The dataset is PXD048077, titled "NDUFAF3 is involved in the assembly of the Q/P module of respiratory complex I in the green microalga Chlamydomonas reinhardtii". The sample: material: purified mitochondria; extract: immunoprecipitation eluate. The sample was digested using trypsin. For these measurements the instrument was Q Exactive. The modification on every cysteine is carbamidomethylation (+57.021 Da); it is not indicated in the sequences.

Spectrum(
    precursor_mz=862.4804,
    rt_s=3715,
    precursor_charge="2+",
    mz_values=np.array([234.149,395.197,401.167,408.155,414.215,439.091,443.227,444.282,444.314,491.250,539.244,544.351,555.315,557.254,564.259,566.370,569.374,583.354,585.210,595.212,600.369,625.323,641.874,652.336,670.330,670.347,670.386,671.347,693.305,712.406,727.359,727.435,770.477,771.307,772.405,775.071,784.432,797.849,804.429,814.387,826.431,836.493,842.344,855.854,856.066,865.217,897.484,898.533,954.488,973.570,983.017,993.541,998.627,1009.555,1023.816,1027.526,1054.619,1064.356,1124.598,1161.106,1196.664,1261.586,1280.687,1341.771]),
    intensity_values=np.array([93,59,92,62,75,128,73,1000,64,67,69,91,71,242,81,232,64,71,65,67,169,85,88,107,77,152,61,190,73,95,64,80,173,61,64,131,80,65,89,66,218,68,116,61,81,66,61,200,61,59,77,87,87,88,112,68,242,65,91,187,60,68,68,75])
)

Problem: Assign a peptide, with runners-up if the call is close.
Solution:
1. VGDLGDLGVQAVGVPISK	near certain, 99%

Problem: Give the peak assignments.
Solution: [(234.149, "y2+"), (444.282, "y4+"), (600.369, "y6+"), (770.477, "y8+"), (898.533, "y9+"), (1054.619, "y11+"), (641.874, "y13++"), (670.386, "y14++"), (784.432, "y16++"), (557.254, "b6+"), (670.347, "b7+"), (727.359, "b8+"), (826.431, "b9+"), (954.488, "b10+"), (1124.598, "b12+"), (1280.687, "b14+"), (583.354, "y6-NH3+"), (804.429, "y17-NH3++"), (539.244, "b6-H2O+"), (652.336, "b7-H2O+"), (401.167, "int. DLGD")]